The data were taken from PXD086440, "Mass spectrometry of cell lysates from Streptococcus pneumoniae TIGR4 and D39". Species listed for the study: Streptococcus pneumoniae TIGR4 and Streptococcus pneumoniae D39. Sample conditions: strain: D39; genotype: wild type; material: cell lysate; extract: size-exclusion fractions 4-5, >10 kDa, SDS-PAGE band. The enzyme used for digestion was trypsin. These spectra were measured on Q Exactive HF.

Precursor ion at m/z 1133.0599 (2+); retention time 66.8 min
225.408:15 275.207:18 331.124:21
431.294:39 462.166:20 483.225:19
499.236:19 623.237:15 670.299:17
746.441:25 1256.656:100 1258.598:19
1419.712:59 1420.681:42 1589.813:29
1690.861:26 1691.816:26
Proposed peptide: ITDNMTGIYPSYYTVDGVKK
Probability: 0.90
Elemental formula: C102H157N23O33S
Precursor error: +0.8 ppm
Cleavages seen: 7 of 19
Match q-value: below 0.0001
Precursor neutral mass: 2264.105 Da
Residues whose order the peaks leave open: I1-M5, G7-I8, P10-Y13, T14-D16, G17-V18
Fragment assignments: y11 at 1256.66, y12 at 1419.71, y4 at 431.29, y14 at 1589.81, y15 at 1690.86, y7 at 746.44, TDN internal at 331.12, TDNM internal at 462.17, y2 at 275.21